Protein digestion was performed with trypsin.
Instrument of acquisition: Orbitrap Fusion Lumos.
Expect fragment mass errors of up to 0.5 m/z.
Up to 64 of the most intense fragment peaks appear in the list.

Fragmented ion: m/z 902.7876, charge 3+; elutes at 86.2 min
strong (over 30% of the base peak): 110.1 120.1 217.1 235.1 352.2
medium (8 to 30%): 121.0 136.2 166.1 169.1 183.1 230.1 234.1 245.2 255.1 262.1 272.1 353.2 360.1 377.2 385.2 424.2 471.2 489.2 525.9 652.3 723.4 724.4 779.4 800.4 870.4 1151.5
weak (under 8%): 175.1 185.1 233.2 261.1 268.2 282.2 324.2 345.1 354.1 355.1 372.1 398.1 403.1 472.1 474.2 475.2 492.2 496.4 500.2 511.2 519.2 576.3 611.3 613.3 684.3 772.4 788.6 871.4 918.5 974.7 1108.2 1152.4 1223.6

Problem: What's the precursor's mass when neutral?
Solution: Neutral mass: 2705.341 Da; formula: (m/z − 1.00728) × 3.

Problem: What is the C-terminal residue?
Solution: Valine, V.

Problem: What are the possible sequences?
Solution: FNDDGPILFIHTGGAPALFAYHPHV (near certain, 99%)

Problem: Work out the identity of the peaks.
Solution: imm(H) at 110.1; imm(F) at 120.1; imm(Y) at 136.2; a2 at 234.1; y4^2+ or b2-17 at 245.2; y2 at 255.1; b2 at 262.1; y3 at 352.2; y3 iso1 at 353.2; b3-17 at 360.1; b3 at 377.2; y4-18 at 471.2; y4-18 iso1 at 472.1; b4-18 at 474.2; y4 at 489.2; y15^3+ at 525.9; y10^2+ at 576.3; y5 at 652.3; y6 at 723.4; y7 at 870.4; y7 iso1 at 871.4; y18^2+ at 974.7; y21^2+ at 1108.2; y10 at 1151.5; y10 iso1 at 1152.4; y23^2+ at 1223.6

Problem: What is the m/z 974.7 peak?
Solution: The peak at m/z 974.7 belongs to y18^2+, i.e. the last 18 residues (LFIHTGGAPALFAYHPHV), charge 2+.